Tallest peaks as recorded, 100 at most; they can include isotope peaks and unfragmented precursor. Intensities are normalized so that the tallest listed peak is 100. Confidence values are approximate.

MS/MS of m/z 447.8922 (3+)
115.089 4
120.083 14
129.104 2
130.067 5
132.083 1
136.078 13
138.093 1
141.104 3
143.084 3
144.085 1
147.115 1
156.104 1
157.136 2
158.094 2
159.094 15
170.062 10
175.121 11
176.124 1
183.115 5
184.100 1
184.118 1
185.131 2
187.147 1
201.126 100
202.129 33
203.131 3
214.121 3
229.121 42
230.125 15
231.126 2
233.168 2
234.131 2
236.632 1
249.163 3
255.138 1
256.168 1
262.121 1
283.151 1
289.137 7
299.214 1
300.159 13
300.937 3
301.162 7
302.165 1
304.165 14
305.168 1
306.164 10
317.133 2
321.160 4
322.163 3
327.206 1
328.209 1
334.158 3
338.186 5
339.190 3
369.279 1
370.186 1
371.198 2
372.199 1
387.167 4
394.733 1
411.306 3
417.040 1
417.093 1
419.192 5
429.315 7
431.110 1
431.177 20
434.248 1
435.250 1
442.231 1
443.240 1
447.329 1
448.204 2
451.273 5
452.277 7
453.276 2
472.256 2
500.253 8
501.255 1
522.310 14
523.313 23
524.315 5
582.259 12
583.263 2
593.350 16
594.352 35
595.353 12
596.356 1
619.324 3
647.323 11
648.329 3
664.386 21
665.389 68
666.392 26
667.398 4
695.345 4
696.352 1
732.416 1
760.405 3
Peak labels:
- y1 +R, 175.121
- y2 +E, 304.165
- y3 +D, 419.192
- y4 +Y, 582.259
- y5 +L, 695.345
- b3 +DRD, 387.167
- b4 +I, 500.253
- b5 +F, 647.323
- b6 +L, 760.405
- y1-NH3, 158.094
- a4, 472.256
- a5, 619.324
- a6, 732.416
- immonium F, 120.083
- immonium Y, 136.078
- y1 13C, 176.124
- y2 13C, 305.168
- b4 13C, 501.255
- y4 13C, 583.263
- b5 13C, 648.329
- y5 13C, 696.352
Proposed peptide: DRDIFLYDER
Match probability: 0.99
Modifications: none
Monoisotopic mass: 1340.6361 Da
Error: +13.9 ppm
Bonds covered: 7 of 9
Precursor neutral mass: 1340.655 Da
Order not shown by the fragments: D1-D3
Probable second peptide in the scan: DLAAALYR, charge 2, m/z 446.75; its peaks: b2 229.121, b3 300.159, y2 338.186, b4 371.198, y3 451.273, y4 522.310, y5 593.350, y6 664.386

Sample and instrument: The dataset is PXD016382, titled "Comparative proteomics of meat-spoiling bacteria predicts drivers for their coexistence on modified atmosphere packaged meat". Conditions of this sample: material: bacterial cells; medium: meat simulation medium; time: exponential growth phase. The protein sample was treated with trypsin for digestion. The instrument was Q Exactive HF-X, and the fragmentation method was HCD.